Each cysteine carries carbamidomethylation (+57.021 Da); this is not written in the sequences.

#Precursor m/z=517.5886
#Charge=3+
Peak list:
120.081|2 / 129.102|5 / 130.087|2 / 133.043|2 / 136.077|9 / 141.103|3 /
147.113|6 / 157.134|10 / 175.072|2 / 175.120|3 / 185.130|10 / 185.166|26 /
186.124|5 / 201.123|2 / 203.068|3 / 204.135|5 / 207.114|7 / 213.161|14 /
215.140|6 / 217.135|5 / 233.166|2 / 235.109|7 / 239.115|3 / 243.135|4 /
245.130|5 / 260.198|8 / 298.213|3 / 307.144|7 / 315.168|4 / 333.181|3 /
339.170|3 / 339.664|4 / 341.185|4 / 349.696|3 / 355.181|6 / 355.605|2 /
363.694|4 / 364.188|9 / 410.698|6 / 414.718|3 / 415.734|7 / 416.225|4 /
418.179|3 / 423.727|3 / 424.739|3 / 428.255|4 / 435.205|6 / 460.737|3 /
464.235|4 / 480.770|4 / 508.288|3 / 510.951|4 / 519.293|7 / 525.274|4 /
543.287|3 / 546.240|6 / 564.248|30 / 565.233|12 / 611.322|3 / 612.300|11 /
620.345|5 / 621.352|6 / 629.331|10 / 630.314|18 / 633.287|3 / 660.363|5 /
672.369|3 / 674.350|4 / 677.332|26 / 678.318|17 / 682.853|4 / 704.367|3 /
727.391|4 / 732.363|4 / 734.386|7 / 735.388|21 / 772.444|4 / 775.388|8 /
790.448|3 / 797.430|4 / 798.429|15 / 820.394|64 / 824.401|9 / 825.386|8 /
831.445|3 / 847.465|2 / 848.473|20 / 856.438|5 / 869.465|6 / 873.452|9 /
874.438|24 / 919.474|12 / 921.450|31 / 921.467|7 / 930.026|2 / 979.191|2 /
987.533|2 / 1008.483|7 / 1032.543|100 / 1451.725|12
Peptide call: GKLEN[+0.9840]SPFIEQCK - 98%
Chemical formula: C67H107N17O23S | Theoretical neutral mass: 1549.7446 Da | Backbone bonds with an ion: 10 of 12 | Source protein: Heat shock protein 90 (HSP-90, Q8I8Z4) | Stretches of unproven order: G1-K2, L3-E4
Annotation:
immonium F 120.08
y1-H2O 129.10
y1-NH3 130.09
immonium C(cam) 133.04
b3-H2O 2+ 141.10
y1 147.11
b2 186.12
y2 307.14
y5 2+ 339.17
b7-H2O 2+ 355.18
b7 2+ 364.19
y3-NH3 418.18
b4 428.26
y3 435.21
b5-H2O 525.27
b5 543.29
y4-H2O 546.24
y4 564.25
b6-H2O 612.30
b6 630.31
y5 677.33
y6 824.40
b8-H2O 856.44
b8 874.44
y7 921.45
b9 987.53
y8 1008.48

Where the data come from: This one is from Diplonema papillatum. Digestion: trypsin. Note that the instrument was LTQ Orbitrap Elite. Where isotope peaks gave a fragment's charge, it was converted to its singly charged m/z.